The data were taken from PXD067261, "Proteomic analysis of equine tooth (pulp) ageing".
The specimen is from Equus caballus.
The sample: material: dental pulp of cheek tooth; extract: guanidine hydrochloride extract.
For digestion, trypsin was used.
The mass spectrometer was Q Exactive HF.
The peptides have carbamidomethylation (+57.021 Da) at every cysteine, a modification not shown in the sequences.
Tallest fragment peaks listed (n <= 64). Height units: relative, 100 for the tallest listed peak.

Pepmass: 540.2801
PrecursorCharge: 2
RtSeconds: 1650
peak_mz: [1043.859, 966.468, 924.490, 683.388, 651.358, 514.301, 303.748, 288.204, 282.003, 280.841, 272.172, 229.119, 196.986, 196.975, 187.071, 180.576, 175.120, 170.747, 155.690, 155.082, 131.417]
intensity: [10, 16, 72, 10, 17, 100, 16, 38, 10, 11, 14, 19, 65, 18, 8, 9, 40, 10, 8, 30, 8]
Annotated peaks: y(1)+ +R (175.12); y(2)+ +L (288.20); y(4)+ +PE (514.30); y(5)+ +H (651.36); y(8)+ +DAE (966.47); b(2)+ +ID (229.12); DA internal (187.07)
Top hit: IDAEHPELR (very high)
Mods: none
Chemical formula: C46H74N14O16
Calculated monoisotopic mass: 1078.5407 Da
Error: +4.6 ppm
Share of listed intensity explained: 45%
Protein's organism: Equus caballus
Observed mass: 1078.546 Da
Order not fixed by the main ion series: A3-E4, P6-E7